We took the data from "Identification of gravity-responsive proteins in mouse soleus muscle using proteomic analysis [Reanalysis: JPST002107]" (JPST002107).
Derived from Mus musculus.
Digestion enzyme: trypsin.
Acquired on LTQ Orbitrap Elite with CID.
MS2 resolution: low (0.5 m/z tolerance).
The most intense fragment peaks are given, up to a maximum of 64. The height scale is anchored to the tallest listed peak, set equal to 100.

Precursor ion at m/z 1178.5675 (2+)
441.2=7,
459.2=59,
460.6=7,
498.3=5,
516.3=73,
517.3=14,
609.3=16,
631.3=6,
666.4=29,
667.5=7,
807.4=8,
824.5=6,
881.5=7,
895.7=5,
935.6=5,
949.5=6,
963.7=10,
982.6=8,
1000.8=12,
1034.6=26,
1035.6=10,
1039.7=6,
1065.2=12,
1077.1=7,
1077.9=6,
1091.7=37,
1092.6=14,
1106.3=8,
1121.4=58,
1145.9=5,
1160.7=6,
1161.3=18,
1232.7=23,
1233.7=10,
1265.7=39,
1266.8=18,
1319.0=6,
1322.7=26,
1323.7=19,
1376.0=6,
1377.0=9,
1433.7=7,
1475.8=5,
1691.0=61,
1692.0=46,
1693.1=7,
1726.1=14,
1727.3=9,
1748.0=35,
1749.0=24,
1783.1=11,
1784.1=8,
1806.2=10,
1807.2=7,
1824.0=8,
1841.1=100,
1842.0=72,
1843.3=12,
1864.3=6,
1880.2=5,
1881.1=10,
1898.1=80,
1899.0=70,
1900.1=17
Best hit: [Carbamidomethyl]-DIKHDPSLQPWSASYDPGSAK (30%) or DIKH[Carbamidomethyl]DPSLQPWSASYDPGSAK (15%) or D[Carbamidomethyl]IKHDPSLQPWSASYDPGSAK (10%) or DIK[Carbamidomethyl]HDPSLQPWSASYDPGSAK (10%)
Positional isomers that this scan does not fully resolve.
Peaks accounted for, assuming the first: y5-H2O = 441.2; y5 = 459.2; b5 = 666.4; b5 iso1 = 667.5; y8-NH3 = 807.4; y8 = 824.5; y9 = 895.7; a8 = 935.6; b8 = 963.7; y10 = 982.6; b9 = 1091.7; b9 iso1 = 1092.6; a10 = 1160.7; y12 = 1265.7; y12 iso1 = 1266.8; a12 = 1433.7; y16 = 1691.0; y16 iso1 = 1692.0; b15 = 1783.1; b15 iso1 = 1784.1; y17 = 1806.2; y17 iso1 = 1807.2; b16-NH3 = 1881.1; b16 = 1898.1; b16 iso1 = 1899.0